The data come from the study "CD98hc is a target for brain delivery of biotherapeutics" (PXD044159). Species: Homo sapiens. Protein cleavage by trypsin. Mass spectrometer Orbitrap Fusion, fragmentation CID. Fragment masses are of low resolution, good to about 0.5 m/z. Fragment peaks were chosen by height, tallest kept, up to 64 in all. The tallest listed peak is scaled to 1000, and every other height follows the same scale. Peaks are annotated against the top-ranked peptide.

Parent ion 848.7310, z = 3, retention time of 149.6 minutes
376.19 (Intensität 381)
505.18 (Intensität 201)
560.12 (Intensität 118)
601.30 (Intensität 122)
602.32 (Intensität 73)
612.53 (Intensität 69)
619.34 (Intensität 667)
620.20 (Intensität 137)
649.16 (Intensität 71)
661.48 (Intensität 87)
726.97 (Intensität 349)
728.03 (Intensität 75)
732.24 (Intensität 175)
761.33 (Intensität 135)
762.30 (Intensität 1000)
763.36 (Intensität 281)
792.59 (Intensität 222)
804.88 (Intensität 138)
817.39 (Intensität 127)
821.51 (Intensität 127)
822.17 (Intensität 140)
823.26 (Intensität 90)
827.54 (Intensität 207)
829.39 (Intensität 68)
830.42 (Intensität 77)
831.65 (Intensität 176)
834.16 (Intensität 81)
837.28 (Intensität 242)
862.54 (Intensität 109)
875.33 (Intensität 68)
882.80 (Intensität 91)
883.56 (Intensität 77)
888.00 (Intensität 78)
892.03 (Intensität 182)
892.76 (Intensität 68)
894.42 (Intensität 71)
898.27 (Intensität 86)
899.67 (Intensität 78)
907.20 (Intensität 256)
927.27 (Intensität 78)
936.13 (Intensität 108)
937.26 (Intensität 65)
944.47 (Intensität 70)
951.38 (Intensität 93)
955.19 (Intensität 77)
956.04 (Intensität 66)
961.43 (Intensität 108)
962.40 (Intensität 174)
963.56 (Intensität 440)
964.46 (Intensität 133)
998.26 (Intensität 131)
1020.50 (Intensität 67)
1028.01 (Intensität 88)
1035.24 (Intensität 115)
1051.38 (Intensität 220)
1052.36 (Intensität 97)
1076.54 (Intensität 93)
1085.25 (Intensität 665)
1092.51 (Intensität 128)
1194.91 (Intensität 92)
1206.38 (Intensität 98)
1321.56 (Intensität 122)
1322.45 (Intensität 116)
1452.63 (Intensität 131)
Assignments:
- 762.30: b5
- 619.34: y3
- 1085.25: b17++
- 963.56: b15++
- 376.19: y1
- 726.97: b11++
- 763.36: b5 isotope
- 907.20: b14++
- 792.59: b12++
- 505.18: y2
- 892.03: y13++
- 732.24: y4
- 620.20: y3 isotope
- 1452.63: b11
- 1092.51: y7
- 1321.56: b10
- 601.30: y3-H2O
- 1322.45: b10 isotope
- 961.43: y6
- 1206.38: b9 or y8-NH3
- 830.42: y5-NH3
- 649.16: b4
- 944.47: y6-NH3
- 612.53: y8++
- 829.39: y5-H2O
- 1020.50: b16++
Best hit: (+229.16)-GTC(+57.02)TLPSMEDMMNDINEK(+229.16) 0.99
Molecular formula: C98[13C]8H176N24[15N]2O37S4; Monoisotopic mass: 2543.1782 Da; Error: -2.7 ppm; Explained intensity: 60%; Bond coverage: 9 of 17; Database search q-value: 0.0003; From protein: Flavin-containing monooxygenase 3 (FMO3, P31513); Residues: 395-412; Species: Homo sapiens; Precursor neutral mass: 2543.171 Da; Residues whose order the peaks leave open: G1-T4, P6-D10, N13-D14